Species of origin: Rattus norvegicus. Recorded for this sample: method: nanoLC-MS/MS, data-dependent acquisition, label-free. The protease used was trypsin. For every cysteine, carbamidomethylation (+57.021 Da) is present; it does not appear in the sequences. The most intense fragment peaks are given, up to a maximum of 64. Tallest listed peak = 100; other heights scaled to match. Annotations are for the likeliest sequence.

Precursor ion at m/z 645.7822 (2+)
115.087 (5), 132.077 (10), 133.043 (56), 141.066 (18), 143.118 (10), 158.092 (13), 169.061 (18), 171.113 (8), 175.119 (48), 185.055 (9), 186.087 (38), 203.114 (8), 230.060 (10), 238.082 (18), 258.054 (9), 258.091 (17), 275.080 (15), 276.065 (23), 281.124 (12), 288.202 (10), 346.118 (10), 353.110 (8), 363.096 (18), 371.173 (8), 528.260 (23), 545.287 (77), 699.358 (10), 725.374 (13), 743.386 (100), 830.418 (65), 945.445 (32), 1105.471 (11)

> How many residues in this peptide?
Number of residues: 11.

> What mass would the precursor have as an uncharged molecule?
The expression (m/z − 1.00728) × 2 evaluates to 1289.550 Da.

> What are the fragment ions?
y6: 743.386
y4: 545.287
y7: 830.418
imm C(cam): 133.043
y1: 175.119
b2: 186.087
y8: 945.445
y4-NH3: 528.260
CD internal: 276.065
CDS internal: 363.096
b2-NH3: 169.061
PC internal: 258.091
NC internal: 275.080
a2: 158.092
y6-H2O: 725.374
y9: 1105.471
b3: 346.118
y2: 288.202
PCL internal: 371.173

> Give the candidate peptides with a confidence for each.
  ANCDSPTPCLR, confident, 99%

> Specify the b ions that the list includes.
b2 and b3.

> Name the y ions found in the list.
y1, y2, y4, y6, y7, y8 and y9.